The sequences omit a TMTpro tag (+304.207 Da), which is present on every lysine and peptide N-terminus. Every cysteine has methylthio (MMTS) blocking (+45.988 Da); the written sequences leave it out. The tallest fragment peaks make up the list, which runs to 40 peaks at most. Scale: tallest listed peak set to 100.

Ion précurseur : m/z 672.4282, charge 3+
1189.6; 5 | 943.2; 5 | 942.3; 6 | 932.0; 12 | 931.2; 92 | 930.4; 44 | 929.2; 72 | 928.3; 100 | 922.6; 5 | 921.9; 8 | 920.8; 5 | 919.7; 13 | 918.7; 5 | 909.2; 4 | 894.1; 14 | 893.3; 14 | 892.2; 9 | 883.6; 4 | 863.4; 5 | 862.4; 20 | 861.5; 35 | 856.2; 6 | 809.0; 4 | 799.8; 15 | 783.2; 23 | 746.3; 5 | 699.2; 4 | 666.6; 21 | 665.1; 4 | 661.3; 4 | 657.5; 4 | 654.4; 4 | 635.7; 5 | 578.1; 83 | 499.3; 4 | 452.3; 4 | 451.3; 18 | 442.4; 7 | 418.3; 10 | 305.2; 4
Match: LSLQDGTLKK
P(correct): 99%
Lower-ranked matches: none in contention
Modifications: only the fixed ones; Formula: C72[13C]21H162N16[15N]6O25; Calculated mass: 2014.2608 Da; Share of listed intensity explained: 35%; Bonds covered: 6 of 9; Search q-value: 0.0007; Residues the ladder does not order: S2-Q4, T7-L8
Assigned peaks:
| m/z | ion |
|---|---|
| 451.3 | y1 |
| 883.6 | y2 |
| 442.4 | y2++ |
| 578.1 | y5++ |
| 635.7 | y6++ |
| 799.8 | y9++ |
| 418.3 | b1 |
| 861.5 | b5 |
| 918.7 | b6 |
| 783.2 | b9++ |
| 666.6 | prec-H2O+++ |
| 452.3 | y1 iso1 |
| 862.4 | b5 iso1 |

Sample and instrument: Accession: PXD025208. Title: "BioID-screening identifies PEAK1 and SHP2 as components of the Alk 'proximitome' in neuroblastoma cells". The sample was obtained from Homo sapiens. Sample details: strain: neuroblastoma cell line expressing inducible ALK-BirA*; material: cells; extract: streptavidin pull-down of biotinylated proteins. Protein digestion was performed with trypsin. The mass spectrometer used was Orbitrap Fusion Lumos, with CID as the fragmentation method. Low-resolution MS/MS; allow 0.5 m/z on fragment masses.